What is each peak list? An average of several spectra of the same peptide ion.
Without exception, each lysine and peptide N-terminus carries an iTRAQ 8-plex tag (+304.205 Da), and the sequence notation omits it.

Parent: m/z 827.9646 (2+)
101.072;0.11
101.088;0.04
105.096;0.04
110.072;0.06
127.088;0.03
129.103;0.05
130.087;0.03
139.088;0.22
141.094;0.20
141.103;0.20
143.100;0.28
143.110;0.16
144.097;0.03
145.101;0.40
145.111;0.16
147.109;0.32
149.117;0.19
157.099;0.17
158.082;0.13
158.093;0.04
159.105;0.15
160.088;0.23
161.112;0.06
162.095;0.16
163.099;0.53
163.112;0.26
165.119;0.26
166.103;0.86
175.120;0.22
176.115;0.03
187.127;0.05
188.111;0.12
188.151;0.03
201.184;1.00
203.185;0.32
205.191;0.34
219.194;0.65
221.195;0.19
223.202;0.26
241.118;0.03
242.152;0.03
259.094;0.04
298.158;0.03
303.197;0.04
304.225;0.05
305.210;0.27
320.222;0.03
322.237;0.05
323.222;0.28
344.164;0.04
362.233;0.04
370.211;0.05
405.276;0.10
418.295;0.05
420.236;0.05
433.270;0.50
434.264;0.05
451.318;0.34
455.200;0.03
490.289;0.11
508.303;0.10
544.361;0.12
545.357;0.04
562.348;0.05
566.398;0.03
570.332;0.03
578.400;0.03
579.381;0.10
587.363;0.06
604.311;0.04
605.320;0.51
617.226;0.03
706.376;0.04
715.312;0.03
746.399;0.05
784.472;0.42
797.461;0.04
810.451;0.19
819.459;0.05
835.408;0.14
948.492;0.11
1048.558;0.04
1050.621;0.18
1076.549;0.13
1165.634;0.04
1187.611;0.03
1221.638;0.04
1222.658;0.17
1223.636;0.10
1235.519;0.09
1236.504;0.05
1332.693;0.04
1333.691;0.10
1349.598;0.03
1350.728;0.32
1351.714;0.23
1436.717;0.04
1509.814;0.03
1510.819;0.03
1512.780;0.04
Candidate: QGN[Deamidated]TELQQK
Estimated confidence: 0.99
Theoretical neutral mass: 1653.9147 Da | Intensity explained: 20% | Protein's organism: Escherichia coli | Order not fixed by the main ion series: none
Matched peaks:
605.320: b3+
433.270: b1+
451.318: y1+
305.210: tag ion
1050.621: y6+
1222.658: y8+
835.408: b5+
1076.549: b7+
948.492: b6+
490.289: b2+
101.072: imm(Q)
405.276: a1+
579.381: y2+
562.348: y2-NH3+
819.459: precursor-NH3++
706.376: b4+
1048.558: a7+
1165.634: y7+

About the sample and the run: Taxon: Escherichia coli. How were the ions fragmented? By HCD.